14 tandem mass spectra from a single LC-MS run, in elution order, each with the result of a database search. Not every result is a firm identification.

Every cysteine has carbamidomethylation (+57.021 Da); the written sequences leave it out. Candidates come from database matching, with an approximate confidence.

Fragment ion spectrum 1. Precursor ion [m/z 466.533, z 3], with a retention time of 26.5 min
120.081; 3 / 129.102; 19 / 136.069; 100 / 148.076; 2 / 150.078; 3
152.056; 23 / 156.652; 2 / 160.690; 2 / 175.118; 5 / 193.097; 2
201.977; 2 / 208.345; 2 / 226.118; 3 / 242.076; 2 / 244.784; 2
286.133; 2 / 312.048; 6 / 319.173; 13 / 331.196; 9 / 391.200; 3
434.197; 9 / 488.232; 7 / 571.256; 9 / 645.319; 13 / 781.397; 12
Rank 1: YGSQT(ph)PLHDGSR, toss-up; else YGS(ph)QTPLHDGSR, toss-up; else Y(ph)GSQTPLHDGSR, long shot
The peaks do not settle the modification site.
Matched peaks under the best match: 319.173 y3, 781.397 y7, 434.197 y4, 571.256 y5, 175.118 y1, 391.200 y7^2, 286.133 y5^2, 193.097 a2

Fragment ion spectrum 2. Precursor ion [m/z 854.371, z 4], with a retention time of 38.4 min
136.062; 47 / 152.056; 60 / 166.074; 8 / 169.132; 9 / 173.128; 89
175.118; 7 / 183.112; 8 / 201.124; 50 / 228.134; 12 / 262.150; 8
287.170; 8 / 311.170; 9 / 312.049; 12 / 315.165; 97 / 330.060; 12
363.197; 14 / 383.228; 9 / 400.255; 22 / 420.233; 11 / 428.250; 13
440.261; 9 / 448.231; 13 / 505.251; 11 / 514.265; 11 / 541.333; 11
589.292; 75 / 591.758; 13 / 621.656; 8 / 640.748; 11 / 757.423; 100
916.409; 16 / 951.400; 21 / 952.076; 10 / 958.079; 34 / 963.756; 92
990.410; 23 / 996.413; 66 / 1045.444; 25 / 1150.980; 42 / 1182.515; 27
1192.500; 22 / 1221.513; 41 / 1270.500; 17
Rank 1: SLNIPVNHGPQEESCGSSQLHENSGS(ph)PETSR, likely; else SLNIPVNHGPQEESCGSSQLHENS(ph)GSPETSR, long shot
The peaks do not settle the modification site.
Matched peaks under the best match: 315.165 b3, 173.128 a2, 589.292 y5, 996.413 y27^3, 201.124 b2, 1221.513 y23-H3PO4^2, 1182.515 y11-H3PO4, 1045.444 y10-H3PO4, 400.255 a4, 951.400 y18-H3PO4^2, 1270.500 y23^2, 916.409 y9-H3PO4, 363.197 y3, 591.758 y11-H3PO4^2, 448.231 internal PVNH, 428.250 b4, 228.134 internal LN, 640.748 y11^2, 505.251 internal PVNHG, 311.170 internal PVN, 287.170 a3, 183.112 b2-H2O, 262.150 y2, 175.118 y1

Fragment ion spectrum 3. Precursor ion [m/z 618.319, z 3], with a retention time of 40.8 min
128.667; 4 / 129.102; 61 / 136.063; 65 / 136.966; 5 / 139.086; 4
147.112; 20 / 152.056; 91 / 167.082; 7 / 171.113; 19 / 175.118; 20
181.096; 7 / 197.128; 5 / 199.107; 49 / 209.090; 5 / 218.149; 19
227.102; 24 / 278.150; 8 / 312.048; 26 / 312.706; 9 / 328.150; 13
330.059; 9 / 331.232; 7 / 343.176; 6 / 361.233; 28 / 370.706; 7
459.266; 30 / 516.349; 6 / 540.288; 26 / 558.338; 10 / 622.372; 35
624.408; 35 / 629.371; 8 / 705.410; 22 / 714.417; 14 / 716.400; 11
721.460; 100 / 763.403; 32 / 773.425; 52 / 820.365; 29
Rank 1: TPEPSS(ph)PVKEPPPVLAK, very likely
Intensity explained: 52%
Matched peaks: 721.460 y7, 129.102 y1-H2O, 199.107 b2, 622.372 y12-H3PO4^2, 624.408 y6, 763.403 y14^2, 361.233 y7^2, 227.102 internal PE, 147.112 y1, 218.149 y2, 171.113 a2, 714.417 y14-H3PO4^2, 328.150 b3, 312.706 y6^2, 331.232 y3, 181.096 b2-H2O, 209.090 internal PE-H2O, 197.128 internal PV

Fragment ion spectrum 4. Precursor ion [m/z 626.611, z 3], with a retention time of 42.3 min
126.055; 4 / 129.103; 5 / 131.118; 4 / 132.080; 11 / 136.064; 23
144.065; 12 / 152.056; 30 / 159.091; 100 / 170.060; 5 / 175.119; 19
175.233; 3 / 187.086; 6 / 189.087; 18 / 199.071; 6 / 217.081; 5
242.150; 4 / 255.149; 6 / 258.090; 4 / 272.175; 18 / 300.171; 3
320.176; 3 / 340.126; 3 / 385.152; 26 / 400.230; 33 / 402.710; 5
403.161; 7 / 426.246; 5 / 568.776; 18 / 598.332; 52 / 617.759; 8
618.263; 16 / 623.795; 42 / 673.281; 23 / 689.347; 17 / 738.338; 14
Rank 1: DTWLQSASSHS(ph)PTPQR, likely
Matched peaks: 159.091 immonium W, 598.332 y5, 400.230 y3, 385.152 b3-H2O, 673.281 y12-NH3^2, 175.119 y1, 189.087 a2, 272.175 internal WL-CO, 568.776 y11-H3PO4^2, 689.347 y13-H3PO4^2, 738.338 y13^2, 617.759 y11^2, 403.161 b3, 199.071 b2-H2O, 402.710 y7-H3PO4^2, 217.081 b2, 242.150 internal LQ, 300.171 internal WL

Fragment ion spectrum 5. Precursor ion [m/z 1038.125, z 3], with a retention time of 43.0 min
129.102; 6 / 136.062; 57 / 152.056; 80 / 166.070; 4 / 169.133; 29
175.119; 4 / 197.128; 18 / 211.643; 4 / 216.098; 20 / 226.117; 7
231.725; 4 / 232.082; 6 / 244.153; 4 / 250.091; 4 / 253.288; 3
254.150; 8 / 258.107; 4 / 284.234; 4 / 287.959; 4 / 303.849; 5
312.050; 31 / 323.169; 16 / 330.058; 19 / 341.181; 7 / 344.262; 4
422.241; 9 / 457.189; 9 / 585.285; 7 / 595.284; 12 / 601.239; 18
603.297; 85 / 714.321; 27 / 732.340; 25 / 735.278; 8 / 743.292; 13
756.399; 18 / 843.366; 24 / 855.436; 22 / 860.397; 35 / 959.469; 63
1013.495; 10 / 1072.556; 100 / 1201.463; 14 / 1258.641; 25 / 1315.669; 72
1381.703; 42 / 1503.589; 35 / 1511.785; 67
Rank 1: SQSSERGN(deam)DQES(ph)SQPVGSVIVQEPTEEK, toss-up; else SQSSERGNDQES(ph)SQ(deam)PVGSVIVQEPTEEK, long shot; else SQSSERGNDQ(deam)ES(ph)SQPVGSVIVQEPTEEK, long shot
Matched peaks under the best match: 1072.556 y9, 603.297 y5, 1315.669 y12, 1511.785 y14, 959.469 y8, 1503.589 b14-H3PO4, 860.397 y7, 169.133 internal PV-CO, 714.321 b7-H2O, 1258.641 y11, 732.340 b7, 843.366 y7-NH3, 855.436 y16-NH3^2, 216.098 b2, 601.239 b11-H2O^2, 197.128 internal PV, 756.399 y14^2, 1201.463 b11-H2O, 457.189 internal EPTE, 254.150 internal PVG, 341.181 internal PVGS, 226.117 internal QP, 585.285 y5-H2O, 129.102 y1-H2O, 258.107 internal QE

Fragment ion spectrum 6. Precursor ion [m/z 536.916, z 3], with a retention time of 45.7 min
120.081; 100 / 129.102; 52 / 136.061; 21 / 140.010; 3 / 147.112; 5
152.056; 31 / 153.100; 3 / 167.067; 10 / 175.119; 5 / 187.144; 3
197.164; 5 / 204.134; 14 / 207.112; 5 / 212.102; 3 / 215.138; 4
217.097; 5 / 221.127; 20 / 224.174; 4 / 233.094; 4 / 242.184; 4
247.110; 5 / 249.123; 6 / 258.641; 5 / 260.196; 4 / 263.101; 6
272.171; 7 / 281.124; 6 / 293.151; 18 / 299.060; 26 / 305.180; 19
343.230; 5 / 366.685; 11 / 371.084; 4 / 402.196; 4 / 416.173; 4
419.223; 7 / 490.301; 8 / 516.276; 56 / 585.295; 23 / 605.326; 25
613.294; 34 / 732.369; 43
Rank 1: KLTFDSSFS(ph)PNTGK, near certain
Intensity explained: 71% | Termini: one end was not made by the enzyme
Matched peaks: 120.081 immonium F, 516.276 y5, 129.102 y1-H2O, 732.369 y7-H3PO4, 605.326 b5, 585.295 y6-H3PO4, 221.127 internal TF-CO, 305.180 y3, 293.151 y6-H3PO4^2, 204.134 y2, 366.685 y7-H3PO4^2, 490.301 b4, 419.223 y4, 263.101 internal FD, 249.123 internal TF, 147.112 y1, 258.641 y5^2, 343.230 b3, 242.184 b2, 224.174 b2-H2O, 215.138 internal LT, 402.196 y4-NH3, 187.144 internal LT-CO, 212.102 internal PN

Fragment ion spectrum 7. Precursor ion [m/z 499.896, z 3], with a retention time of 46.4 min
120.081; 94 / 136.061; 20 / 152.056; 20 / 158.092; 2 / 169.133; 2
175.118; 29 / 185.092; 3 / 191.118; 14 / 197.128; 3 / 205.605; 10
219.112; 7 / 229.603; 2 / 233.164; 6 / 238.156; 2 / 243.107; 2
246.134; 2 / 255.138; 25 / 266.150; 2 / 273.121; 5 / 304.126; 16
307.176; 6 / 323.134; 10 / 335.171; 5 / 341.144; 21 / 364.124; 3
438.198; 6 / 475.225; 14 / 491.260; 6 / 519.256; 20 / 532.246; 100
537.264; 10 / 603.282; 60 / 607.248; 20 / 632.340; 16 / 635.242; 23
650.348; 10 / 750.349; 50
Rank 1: PSSS(ph)PVIFAGGQDR, likely; else PSS(ph)SPVIFAGGQDR, long shot
The peaks do not settle the modification site.
Matched peaks under the best match: 532.246 y5, 120.081 immonium F, 603.282 y6, 750.349 y7, 175.118 y1, 635.242 b6, 341.144 b4-H3PO4, 607.248 a6, 191.118 internal FA-CO, 475.225 y4, 537.264 b6-H3PO4, 650.348 b7-H3PO4, 219.112 internal FA, 438.198 b5-H3PO4, 273.121 y2-NH3, 185.092 b2, 197.128 internal PV, 364.124 internal S(ph)PV, 169.133 internal PV-CO, 158.092 y1-NH3, 229.603 y4-NH3^2, 243.107 internal GGQ

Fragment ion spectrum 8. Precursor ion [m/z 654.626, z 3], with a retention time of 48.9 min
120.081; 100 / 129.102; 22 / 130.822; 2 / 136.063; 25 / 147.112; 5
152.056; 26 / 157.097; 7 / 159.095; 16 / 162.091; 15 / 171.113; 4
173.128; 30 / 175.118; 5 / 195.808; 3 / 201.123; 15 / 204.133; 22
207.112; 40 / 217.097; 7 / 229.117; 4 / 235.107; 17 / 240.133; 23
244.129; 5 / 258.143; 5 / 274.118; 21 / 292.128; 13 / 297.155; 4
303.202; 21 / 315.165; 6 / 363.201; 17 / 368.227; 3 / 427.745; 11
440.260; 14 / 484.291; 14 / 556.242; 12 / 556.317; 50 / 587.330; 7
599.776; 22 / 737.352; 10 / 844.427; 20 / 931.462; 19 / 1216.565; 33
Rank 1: FSGVASVES(ph)SSGEAFHVGK, toss-up; else FSGVAS(ph)VESSSGEAFHVGK, long shot; else FSGVASVESS(ph)SGEAFHVGK, long shot
The peaks do not settle the modification site.
Matched peaks under the best match: 120.081 immonium F, 207.112 a2, 1216.565 y12-H3PO4, 240.133 internal VAS-H2O, 129.102 y1-H2O, 204.133 y2, 274.118 b3-H2O, 303.202 y3, 844.427 y8, 931.462 y9, 235.107 b2, 201.123 internal VE-CO, 440.260 y4, 292.128 b3, 737.352 y15-H3PO4^2, 587.330 y5, 217.097 b2-H2O, 157.097 internal GV, 315.165 internal SGVA, 258.143 internal VAS, 244.129 internal SGV, 147.112 y1, 171.113 internal VA, 229.117 internal VE

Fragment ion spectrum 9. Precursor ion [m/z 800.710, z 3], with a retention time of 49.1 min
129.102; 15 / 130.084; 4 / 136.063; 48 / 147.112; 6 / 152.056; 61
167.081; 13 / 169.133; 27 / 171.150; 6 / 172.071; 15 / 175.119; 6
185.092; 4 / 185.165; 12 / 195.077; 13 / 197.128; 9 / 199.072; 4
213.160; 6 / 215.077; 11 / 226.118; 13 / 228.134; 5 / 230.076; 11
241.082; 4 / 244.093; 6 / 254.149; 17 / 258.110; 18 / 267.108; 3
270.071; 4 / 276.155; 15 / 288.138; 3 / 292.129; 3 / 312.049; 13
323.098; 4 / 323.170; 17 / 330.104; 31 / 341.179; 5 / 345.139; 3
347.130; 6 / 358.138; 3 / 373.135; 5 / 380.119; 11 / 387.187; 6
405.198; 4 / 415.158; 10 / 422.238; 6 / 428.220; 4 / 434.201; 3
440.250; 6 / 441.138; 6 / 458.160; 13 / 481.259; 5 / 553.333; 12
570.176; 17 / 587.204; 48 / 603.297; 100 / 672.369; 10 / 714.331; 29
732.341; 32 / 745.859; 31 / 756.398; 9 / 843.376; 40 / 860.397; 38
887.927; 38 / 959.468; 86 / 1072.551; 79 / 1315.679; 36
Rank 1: (carb)-GNDQESSQPVGSVIVQEPTEEK, very likely
Intensity explained: 69%
Matched peaks: 603.297 y5, 959.468 y8, 1072.551 y9, 587.204 b5, 843.376 y7-NH3, 860.397 y7, 1315.679 y12, 732.341 y6, 330.104 b3, 714.331 y6-H2O, 169.133 internal PV-CO, 258.110 internal QE, 570.176 b5-NH3, 254.149 internal PVG, 129.102 y1-H2O, 276.155 y2, 226.118 internal QP, 458.160 b4, 185.165 internal VI-CO, 553.333 internal PVGSVI, 230.076 internal ND, 215.077 b2, 197.128 internal PV, 756.398 y14^2, 244.093 internal DQ, 147.112 y1, 440.250 internal PVGSV, 387.187 y3-H2O, 213.160 internal VI, 441.138 b4-NH3, 228.134 internal VQ, 341.179 internal PVGS, 373.135 internal DQE, 130.084 y1-NH3, 405.198 y3, 345.139 internal QES, 358.138 internal NDQ

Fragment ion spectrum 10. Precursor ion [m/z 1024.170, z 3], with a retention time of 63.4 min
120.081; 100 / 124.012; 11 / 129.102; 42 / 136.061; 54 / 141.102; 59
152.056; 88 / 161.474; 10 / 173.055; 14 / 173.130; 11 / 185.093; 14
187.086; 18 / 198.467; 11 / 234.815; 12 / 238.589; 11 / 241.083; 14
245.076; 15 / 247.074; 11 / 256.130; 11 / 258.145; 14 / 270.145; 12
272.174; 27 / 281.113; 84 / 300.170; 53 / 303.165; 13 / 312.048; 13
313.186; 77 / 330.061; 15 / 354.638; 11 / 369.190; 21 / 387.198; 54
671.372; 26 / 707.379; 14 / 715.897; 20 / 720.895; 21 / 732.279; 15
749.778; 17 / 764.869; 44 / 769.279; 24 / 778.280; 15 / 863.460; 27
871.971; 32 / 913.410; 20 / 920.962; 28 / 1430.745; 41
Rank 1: LWSLGQDDMAIPSKPPAAS(ph)PEKPSALLGN, toss-up
Matched peaks: 313.186 internal PSK, 387.198 b3, 300.170 b2, 764.869 y15^2, 1430.745 y15-H3PO4, 871.971 y18-H3PO4^2, 920.962 y18^2, 272.174 a2, 671.372 y7, 369.190 b3-H2O, 173.055 y2-NH3, 258.145 internal SLG, 303.165 y3, 256.130 internal PSA

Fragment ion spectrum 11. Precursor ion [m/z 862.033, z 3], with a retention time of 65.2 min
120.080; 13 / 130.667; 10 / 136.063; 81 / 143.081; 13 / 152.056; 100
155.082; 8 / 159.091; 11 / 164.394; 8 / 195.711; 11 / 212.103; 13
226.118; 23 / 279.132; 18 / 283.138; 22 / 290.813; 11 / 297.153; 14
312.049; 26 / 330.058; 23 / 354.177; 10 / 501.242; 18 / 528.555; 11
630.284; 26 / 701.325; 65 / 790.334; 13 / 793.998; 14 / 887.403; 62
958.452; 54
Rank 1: AASAAPQASS(ph)PPDYTMAWAEYYR, long shot; else AASAAPQASSPPDY(ph)TMAWAEYYR, long shot; else AASAAPQASSPPDYT(ph)MAWAEYYR, long shot; else AAS(ph)AAPQASSPPDYTMAWAEYYR, long shot
The peaks do not settle the modification site.
Matched peaks under the best match: 701.325 y5, 887.403 y6, 958.452 y7, 630.284 y4, 226.118 internal PQ, 283.138 b4-H2O, 501.242 y3, 297.153 internal APQ, 212.103 b3-H2O, 143.081 b2, 159.091 immonium W, 354.177 b5-H2O

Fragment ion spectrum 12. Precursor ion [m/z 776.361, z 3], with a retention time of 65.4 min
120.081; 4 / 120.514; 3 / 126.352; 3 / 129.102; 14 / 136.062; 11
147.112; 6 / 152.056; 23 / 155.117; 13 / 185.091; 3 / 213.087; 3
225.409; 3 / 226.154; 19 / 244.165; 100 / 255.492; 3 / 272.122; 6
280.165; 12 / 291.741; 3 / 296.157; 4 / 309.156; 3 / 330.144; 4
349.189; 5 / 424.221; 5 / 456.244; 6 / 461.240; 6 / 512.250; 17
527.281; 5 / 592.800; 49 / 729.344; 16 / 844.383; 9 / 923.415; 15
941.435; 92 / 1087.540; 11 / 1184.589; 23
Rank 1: S(ph)LPSYLN(deam)GVMPPTQSFAPDPK, very likely
Intensity explained: 56%
Matched peaks: 244.165 y2, 592.800 y11^2, 1184.589 y11, 226.154 y2-H2O, 129.102 y1-H2O, 280.165 b3-H3PO4, 1087.540 y10, 147.112 y1, 461.240 internal LPSY, 456.244 y4, 272.122 internal N(deam)GV, 424.221 internal PPTQ, 527.281 y5, 120.081 immonium F, 296.157 internal PPT, 185.091 internal PS, 213.087 internal PD

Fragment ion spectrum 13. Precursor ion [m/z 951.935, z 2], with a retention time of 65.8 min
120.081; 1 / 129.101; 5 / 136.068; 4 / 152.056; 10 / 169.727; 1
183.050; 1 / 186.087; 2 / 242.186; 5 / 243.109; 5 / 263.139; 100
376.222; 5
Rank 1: KLS(ph)LGQYDNDAGGQLPF, long shot; else KLSLGQY(ph)DNDAGGQLPF, long shot
The peaks do not settle the modification site.
Matched peaks under the best match: 263.139 y2, 242.186 b2, 243.109 internal GGQ, 376.222 y3, 186.087 internal GQ, 120.081 immonium F

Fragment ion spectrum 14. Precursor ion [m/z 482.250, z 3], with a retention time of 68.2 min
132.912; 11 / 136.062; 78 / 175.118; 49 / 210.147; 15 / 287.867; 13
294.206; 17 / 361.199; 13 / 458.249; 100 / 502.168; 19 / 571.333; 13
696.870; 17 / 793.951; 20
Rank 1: PAS(ph)PSLQLLPWR, likely; else PASPS(ph)LQLLPWR, long shot
The peaks do not settle the modification site.
Matched peaks under the best match: 458.249 y3, 175.118 y1, 502.168 b5-H2O, 571.333 y4, 361.199 y2

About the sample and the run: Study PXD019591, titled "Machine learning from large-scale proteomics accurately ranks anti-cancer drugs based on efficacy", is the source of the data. Organism of origin: Homo sapiens. Proteomic and phosphoproteomic profiling of a panel of AML, esophageal and hepatocellular carcinoma cell lines, each grown in three independent cultures, to train a machine learning model that ranks anti-cancer drugs by efficacy. Runs are basal profiles without drug treatment. The sample: material: cancer cell line. Protease for the digest: trypsin. Measurements were performed with Q Exactive Plus as the instrument.